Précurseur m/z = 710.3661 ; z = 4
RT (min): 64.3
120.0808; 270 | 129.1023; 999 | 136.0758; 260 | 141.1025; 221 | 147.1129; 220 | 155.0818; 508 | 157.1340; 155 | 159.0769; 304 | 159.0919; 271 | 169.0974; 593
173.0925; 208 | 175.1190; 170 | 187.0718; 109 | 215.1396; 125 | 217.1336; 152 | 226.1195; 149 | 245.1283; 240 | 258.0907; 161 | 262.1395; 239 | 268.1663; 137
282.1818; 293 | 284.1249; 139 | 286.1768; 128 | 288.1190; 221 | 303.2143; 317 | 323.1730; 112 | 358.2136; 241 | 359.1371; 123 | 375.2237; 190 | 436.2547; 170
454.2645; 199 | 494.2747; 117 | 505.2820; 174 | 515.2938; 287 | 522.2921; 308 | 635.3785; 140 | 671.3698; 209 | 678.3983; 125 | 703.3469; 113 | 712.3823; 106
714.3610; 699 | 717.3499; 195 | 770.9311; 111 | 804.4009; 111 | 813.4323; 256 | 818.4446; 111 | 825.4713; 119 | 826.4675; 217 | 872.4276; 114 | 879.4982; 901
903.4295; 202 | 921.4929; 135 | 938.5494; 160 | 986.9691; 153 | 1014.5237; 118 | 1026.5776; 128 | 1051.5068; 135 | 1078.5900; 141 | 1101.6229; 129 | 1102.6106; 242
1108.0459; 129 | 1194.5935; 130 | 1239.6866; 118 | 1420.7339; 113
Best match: [Acetyl]-KPALTAIEGTAHGEPC[Carbamidomethyl]HFPFLFLDK (0.75); alternatively K[Acetyl]PALTAIEGTAHGEPC[Carbamidomethyl]HFPFLFLDK (0.20)
Neutral mass: 2837.435 Da
Peak labels for the first candidate:
- 147.1129: y1 +K
- 262.1395: y2 +D
- 375.2237: y3 +L
- 522.2921: y4 +F
- 635.3785: y5 +L
- 879.4982: y7 +PF
- 1026.5776: y8 +F
- 1420.7339: y11 +PC[Carbamidomethyl]H
- 872.4276: y14++ +HGE
- 986.9691: y17++ +GTA
- 1051.5068: y18++ +E
- 1108.0459: y19++ +I
- 268.1663: b2 +[Acetyl]-KP
- 129.1023: y1-H2O
- 505.2820: y8-NH3++
- 1078.5900: b11-NH3
- 282.1818: int(PAL)
- 284.1249: int(GEP)
- 286.1768: int(ALT)
- 288.1190: int(EGT)
- 358.2136: int(PFL)
- 454.2645: int(PALTA)
- 120.0808: imm(F)

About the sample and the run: Sampled organism(s): Homo sapiens. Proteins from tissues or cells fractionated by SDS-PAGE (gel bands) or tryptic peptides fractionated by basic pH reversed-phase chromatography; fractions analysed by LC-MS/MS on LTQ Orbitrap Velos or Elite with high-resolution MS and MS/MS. Experimental condition: clinical group: histologically normal; time: adult; material: monocytes; extract: basic reversed-phase peptide fractionation; method: basic reversed-phase fractionation, LTQ Orbitrap Elite; fraction: 02. Digestion of the proteins employed trypsin. Fragmentation mode: HCD.